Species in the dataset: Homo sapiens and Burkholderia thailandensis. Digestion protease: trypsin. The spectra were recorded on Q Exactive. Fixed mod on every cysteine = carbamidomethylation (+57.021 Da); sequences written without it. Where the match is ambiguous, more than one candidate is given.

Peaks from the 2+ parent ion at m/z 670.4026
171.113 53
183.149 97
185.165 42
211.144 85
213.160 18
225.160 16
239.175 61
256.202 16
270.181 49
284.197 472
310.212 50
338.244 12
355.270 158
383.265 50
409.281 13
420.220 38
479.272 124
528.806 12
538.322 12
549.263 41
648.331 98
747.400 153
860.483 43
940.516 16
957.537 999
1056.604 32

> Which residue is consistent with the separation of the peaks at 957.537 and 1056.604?
The difference is 99.067, which corresponds to valine (V), residue mass 99.068.

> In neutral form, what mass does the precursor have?
(m/z − 1.00728) × 2 = 1338.791 Da.

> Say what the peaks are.
ion	m/z
b2	171.113
internal PI-CO	183.149
internal LV-CO	185.165
internal PI	211.144
internal LV	213.160
a3	256.202
internal GLV	270.181
b3	284.197
internal LVP	310.212
a4	355.270
b4	383.265
internal VPIV	409.281
y4	420.220
y9^2	479.272
y10^2	528.806
internal PIVVE	538.322
y5	549.263
y6	648.331
y7	747.400
y8	860.483
y9-NH3	940.516
y9	957.537
y10	1056.604

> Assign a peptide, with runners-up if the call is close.
LGLVPIVVETSGR (prob. 0.99)

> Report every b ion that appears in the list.
b2, b3 and b4.

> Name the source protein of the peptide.
ATP-dependent Clp protease proteolytic subunit (clpP, Q2SWQ6, Burkholderia thailandensis), residues 14 to 26.

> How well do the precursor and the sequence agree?
Since the calculated m/z is 670.4008, the error works out to +2.6 ppm.

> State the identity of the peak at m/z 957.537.
m/z 957.537 = y9; the last 9 residues (PIVVETSGR), charge 1+.